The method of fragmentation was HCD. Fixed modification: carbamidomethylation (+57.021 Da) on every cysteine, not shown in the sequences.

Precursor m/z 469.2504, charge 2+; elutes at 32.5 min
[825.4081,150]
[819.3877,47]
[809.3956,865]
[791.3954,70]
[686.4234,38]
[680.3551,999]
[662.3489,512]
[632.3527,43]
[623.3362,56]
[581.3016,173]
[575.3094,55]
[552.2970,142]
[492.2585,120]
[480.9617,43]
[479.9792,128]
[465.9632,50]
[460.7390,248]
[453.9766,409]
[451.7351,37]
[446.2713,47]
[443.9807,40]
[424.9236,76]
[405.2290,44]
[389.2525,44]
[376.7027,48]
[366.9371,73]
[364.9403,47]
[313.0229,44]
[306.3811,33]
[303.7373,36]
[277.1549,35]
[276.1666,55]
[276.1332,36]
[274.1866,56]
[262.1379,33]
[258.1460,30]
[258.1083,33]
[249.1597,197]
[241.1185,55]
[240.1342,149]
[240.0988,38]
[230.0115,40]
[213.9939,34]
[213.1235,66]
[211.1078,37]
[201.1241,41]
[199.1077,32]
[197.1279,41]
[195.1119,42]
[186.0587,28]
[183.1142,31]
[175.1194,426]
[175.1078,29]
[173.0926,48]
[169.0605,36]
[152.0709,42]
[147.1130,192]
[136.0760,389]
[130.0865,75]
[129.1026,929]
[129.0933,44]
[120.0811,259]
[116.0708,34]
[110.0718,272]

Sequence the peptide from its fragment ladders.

The 2+ precursor at m/z 469.2504 corresponds to a neutral mass of 936.486 Da.

The y ions, taken from the C-terminus, build up from water plus a proton (19.018):
y1 175.1194: +156.1016 = R
y2 274.1866: +99.0672 = V
y3 405.2290: +131.0424 = M
y4 552.2970: +147.0680 = F
y5 623.3362: +71.0392 = A
y6 680.3551: +57.0189 = G
y7 809.3956: +129.0405 = E
What is left from the last y ion to MH+: 128.10 = K

Peptide matched to the spectrum: KEGAFMVR, computed mass 936.485 Da.

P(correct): 0.99
Interpreted peaks:
| m/z | ion |
|---|---|
| 120.0811 | immonium F |
| 175.1194 | y(1) |
| 240.0988 | internal EGA-H2O |
| 240.1342 | b(2)-H2O |
| 241.1185 | b(2)-NH3 |
| 258.1083 | internal EGA |
| 258.1460 | b(2) |
| 274.1866 | y(2) |
| 276.1332 | internal GAF |
| 405.2290 | y(3) |
| 460.7390 | precursor-NH3 2+ |
| 552.2970 | y(4) |
| 623.3362 | y(5) |
| 680.3551 | y(6) |
| 791.3954 | y(7)-H2O |
| 809.3956 | y(7) |